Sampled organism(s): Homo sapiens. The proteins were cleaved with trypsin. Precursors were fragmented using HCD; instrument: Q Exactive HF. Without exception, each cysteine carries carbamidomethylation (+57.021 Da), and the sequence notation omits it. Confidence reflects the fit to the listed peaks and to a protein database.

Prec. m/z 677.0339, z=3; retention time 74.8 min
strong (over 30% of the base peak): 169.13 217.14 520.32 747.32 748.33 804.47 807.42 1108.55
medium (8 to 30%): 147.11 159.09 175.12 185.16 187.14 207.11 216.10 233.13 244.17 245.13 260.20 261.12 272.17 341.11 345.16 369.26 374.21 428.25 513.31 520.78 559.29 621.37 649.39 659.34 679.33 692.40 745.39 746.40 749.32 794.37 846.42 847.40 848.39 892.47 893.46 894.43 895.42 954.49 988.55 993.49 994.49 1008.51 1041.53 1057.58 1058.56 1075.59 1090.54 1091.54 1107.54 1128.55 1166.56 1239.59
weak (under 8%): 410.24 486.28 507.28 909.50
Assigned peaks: 147.11 (y1); 260.20 (y2); 520.32 (y4); 621.37 (y5); 692.40 (y6); 807.42 (y7); 954.49 (y8); 1041.53 (y9); 1128.55 (y10); 369.26 (b3); 804.47 (b7); 988.55 (b9); 1075.59 (b10); 1057.58 (b10-H2O); 1058.56 (b10-NH3); 185.16 (a2); 374.21 (int PYI)
Likeliest peptide: VIRPLD(-18.01)QPSSFDATPYIK - 85%
Modified residues: dehydration on D6
Elemental formula: C94H145N23O27
Calculated mass: 2028.0680 Da
Backbone bonds with an ion: 11 of 17
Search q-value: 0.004
Source protein: Cullin-associated NEDD8-dissociated protein 1 (CAND1, Q86VP6)
Protein positions: 549-566
Protein's organism: Homo sapiens